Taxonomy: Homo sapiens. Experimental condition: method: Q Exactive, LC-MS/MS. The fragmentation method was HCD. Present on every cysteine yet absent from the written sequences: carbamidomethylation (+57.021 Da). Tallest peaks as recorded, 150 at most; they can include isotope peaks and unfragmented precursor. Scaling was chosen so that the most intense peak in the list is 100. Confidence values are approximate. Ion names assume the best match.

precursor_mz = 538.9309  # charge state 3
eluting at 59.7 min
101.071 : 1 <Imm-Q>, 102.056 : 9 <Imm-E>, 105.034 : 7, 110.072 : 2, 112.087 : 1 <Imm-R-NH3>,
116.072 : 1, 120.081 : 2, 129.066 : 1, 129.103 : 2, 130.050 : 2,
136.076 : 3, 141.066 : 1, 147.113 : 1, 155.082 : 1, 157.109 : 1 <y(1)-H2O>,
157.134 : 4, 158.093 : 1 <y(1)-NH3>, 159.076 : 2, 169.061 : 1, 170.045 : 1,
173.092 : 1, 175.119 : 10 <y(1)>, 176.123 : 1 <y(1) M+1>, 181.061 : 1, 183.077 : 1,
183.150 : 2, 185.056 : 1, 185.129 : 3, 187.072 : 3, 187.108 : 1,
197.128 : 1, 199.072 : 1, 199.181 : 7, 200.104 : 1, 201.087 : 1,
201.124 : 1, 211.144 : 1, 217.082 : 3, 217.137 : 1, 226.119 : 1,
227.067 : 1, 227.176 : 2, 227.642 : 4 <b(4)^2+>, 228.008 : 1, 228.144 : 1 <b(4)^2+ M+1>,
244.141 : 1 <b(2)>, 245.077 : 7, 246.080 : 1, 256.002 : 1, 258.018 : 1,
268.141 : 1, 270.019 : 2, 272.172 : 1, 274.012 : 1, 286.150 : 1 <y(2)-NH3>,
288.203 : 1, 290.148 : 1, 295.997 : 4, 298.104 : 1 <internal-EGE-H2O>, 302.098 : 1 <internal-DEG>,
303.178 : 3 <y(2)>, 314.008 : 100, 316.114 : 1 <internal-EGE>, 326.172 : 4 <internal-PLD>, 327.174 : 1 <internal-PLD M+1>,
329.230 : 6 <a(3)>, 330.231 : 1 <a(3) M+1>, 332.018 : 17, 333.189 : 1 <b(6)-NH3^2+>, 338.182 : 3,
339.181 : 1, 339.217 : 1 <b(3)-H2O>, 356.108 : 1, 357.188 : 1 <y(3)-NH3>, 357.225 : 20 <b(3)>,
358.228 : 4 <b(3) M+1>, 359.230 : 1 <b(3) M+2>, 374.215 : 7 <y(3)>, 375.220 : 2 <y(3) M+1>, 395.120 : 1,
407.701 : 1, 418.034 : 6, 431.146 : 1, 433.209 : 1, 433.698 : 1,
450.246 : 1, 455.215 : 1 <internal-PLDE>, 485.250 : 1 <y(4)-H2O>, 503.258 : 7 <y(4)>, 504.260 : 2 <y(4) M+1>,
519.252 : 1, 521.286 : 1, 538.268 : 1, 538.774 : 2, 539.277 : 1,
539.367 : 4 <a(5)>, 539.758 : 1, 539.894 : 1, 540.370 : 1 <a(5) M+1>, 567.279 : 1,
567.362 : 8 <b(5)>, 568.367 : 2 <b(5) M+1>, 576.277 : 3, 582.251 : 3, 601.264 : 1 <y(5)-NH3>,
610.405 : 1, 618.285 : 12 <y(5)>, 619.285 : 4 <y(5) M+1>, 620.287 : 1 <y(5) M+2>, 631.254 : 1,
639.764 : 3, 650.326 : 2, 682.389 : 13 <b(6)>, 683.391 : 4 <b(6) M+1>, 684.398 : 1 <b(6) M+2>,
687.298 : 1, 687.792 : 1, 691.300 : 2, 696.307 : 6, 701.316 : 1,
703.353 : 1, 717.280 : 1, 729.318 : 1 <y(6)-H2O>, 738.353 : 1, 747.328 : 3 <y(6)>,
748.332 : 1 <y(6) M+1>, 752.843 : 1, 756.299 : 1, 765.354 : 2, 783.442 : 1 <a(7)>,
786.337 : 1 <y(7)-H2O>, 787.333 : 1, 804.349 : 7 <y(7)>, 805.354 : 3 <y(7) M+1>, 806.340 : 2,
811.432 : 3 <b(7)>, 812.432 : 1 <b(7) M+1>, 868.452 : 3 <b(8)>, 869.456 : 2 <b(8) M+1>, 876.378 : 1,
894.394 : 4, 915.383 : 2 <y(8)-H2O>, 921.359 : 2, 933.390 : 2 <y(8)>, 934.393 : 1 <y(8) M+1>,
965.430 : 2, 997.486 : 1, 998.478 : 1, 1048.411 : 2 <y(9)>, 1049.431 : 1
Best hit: RSIPLDEGEDEAQR
Posterior probability: 0.99
Alternative assignments: nothing close
PTMs: none | Chemical formula: C65H107N21O27 | Calculated mass: 1613.7645 Da | From protein: Cytoplasmic dynein 1 heavy chain 1 (DYNC1H1, Q14204) | Taxon: Homo sapiens | Precursor neutral mass: 1613.771 Da | Order not fixed by the main ion series: R1-S2